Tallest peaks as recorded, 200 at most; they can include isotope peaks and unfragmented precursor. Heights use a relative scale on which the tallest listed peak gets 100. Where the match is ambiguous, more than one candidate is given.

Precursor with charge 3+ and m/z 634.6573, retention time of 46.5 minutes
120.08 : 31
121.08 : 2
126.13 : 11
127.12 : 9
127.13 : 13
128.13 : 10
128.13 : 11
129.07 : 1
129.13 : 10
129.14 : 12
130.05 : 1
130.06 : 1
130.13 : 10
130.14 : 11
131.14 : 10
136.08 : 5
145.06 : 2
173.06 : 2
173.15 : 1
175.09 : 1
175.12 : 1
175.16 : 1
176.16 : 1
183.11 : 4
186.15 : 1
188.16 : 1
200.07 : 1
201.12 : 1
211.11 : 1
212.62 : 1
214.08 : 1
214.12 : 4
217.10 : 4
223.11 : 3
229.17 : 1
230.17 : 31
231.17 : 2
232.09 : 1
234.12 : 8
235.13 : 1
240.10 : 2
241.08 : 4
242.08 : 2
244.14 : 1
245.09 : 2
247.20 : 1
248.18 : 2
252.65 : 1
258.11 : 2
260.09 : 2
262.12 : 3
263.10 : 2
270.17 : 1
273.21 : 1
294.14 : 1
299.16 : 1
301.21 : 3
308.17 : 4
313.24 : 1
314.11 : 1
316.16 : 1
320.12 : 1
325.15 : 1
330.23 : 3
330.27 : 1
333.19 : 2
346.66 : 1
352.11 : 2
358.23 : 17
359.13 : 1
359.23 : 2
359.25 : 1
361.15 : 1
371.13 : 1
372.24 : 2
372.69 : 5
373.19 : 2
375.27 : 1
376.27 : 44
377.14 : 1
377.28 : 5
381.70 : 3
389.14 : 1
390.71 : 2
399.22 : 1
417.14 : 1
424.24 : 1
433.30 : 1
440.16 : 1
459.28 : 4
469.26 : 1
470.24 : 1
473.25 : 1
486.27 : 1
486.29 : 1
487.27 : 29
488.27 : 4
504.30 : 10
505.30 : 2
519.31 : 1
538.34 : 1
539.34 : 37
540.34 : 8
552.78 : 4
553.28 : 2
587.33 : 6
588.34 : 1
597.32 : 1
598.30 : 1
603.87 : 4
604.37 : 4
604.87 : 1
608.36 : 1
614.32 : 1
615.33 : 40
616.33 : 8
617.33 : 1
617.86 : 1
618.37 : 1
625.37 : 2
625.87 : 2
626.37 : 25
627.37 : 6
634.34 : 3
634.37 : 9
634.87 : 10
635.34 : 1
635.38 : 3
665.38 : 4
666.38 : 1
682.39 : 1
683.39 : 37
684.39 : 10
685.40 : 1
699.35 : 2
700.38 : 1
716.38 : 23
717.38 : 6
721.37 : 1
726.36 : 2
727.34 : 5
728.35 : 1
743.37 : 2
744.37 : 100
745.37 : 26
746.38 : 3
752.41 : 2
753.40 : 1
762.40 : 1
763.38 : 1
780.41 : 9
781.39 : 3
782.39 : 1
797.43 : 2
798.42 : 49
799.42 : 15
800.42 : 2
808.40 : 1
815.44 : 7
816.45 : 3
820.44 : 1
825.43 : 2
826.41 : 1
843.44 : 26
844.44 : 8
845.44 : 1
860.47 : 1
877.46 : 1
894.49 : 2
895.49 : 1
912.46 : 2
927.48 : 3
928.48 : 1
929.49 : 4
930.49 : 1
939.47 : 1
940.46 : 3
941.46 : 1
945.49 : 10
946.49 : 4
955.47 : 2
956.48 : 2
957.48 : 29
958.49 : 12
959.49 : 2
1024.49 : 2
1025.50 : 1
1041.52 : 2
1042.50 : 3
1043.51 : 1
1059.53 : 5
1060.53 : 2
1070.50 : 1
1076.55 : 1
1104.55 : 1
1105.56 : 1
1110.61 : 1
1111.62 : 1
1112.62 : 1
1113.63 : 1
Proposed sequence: (+229.16)-QEQEVNFDGSYK(+229.16), 99%
Calculated monoisotopic mass: 1900.9573 Da | Share of listed intensity explained: 84% | Bond coverage: 11 of 11 | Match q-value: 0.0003 | From protein: Cuticular protein 49Aa (Cpr49Aa, A8DRW0) | Position in protein: 36-47 | Neutral mass: 1900.950 Da
Ion assignments: immonium F 120.08; immonium F+i 121.08; reporter 126.13; reporter 127.12; reporter 127.13; reporter 128.13; reporter 128.13; reporter 129.13; reporter 129.14; reporter 130.13; reporter 130.14; reporter 131.14; immonium Y 136.08; internal GS 145.06; internal DG 173.06; internal VN 214.12; intact tag 230.17; intact tag+i 231.17; internal NF-CO 234.12; internal NF-CO+i 235.13; internal EQ-H2O 240.10; internal DGS-H2O 242.08; internal EQ 258.11; internal DGS 260.09; internal NF 262.12; internal FD 263.10; y2^2 270.17; internal FDG 320.12; a1 330.23; y4-H2O^2 333.19; b1 358.23; b1+i 359.23; y1-NH3 359.25; y1 376.27; internal NFD 377.14; y1+i 377.28; y5-H2O^2 390.71; a2 459.28; b2-H2O 469.26; b2-NH3 470.24; y6^2 473.25; b2 487.27; b2+i 488.27; y2 539.34; y2+i 540.34; a3 587.33; a3+i 588.34; b3-H2O 597.32; b3-NH3 598.30; y3-H2O 608.36; b3 615.33; b3+i 616.33; b3+2i 617.33; y3 626.37; y3+i 627.37; y4-H2O 665.38; y4-H2O+i 666.38; y4 683.39; y4+i 684.39; y4+2i 685.40; y10-H2O^2 699.35; a4 716.38; a4+i 717.38; b4-H2O 726.36; b4-NH3 727.34; b4-NH3+i 728.35; b4 744.37; b4+i 745.37; b4+2i 746.38; y5-H2O 780.41; y5-NH3 781.39; y5-NH3+i 782.39; y5 798.42; y5+i 799.42; y5+2i 800.42; a5 815.44; a5+i 816.45; b5-H2O 825.43; b5-NH3 826.41; b5 843.44; b5+i 844.44; b5+2i 845.44; y6-H2O 927.48; y6-H2O+i 928.48; a6 929.49; a6+i 930.49; b6-H2O 939.47; b6-NH3 940.46; b6-NH3+i 941.46; y6 945.49; y6+i 946.49; b6 957.48; b6+i 958.49; b6+2i 959.49; y7-H2O 1041.52; y7-NH3 1042.50; y7-NH3+i 1043.51; y7 1059.53; y7+i 1060.53; a7 1076.55; b7 1104.55; b7+i 1105.56

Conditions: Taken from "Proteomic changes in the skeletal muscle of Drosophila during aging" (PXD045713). The sample derives from Drosophila melanogaster. Experimental condition: run type: fraction series; strain: w1118; material: thorax (skeletal muscle), male; mixed conditions: age 1 week and 8 weeks; fraction: 3. The proteins were cleaved with trypsin. The peptide ions were fragmented by HCD; the mass spectrometer was Orbitrap Fusion.